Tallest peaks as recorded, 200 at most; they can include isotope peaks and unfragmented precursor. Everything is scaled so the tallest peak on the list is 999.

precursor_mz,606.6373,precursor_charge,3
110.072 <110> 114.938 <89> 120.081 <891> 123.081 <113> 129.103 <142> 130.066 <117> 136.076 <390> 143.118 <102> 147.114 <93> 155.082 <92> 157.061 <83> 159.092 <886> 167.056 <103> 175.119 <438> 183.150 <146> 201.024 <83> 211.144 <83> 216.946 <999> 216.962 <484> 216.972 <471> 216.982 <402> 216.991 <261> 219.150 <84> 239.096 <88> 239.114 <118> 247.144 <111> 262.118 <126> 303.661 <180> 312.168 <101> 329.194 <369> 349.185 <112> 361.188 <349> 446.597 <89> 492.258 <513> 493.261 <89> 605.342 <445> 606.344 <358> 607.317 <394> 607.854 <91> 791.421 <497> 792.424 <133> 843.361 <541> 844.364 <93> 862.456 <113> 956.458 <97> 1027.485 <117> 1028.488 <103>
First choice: THGFDGLDLAWLYPGR
P(correct): 0.90
PTMs: none; Elemental formula: C85H120N22O23; Monoisotopic mass: 1816.8897 Da; Precursor error: +0.2 ppm; Explained intensity: 48%; Cleavages seen: 7 of 15; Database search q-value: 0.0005; Taxon: Homo sapiens; Precursor neutral mass: 1816.890 Da; Order not shown by the fragments: T1-H2, G3-D8, W11-L12, P14-G15
Peaks accounted for: 110.07 = imm(H), 120.08 = imm(F), 136.08 = imm(Y), 155.08 = internal PG, 159.09 = imm(W), 175.12 = y1, 239.11 = b2, 312.17 = y3-17, 329.19 = y3, 492.26 = y4, 493.26 = y4+i, 791.42 = y6, 792.42 = y6+i, 843.36 = b8, 844.36 = b8+i, 862.46 = y7, 956.46 = b9, 1027.49 = b10, 1028.49 = b10+i

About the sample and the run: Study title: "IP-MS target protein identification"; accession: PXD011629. Experimental condition: material: SDS-PAGE gel band of immunoprecipitate; treatment: immunoprecipitation with monoclonal antibody; extract: antibody pull-down, in-gel digest. Proteins were digested with trypsin. Precursor fragmentation: HCD.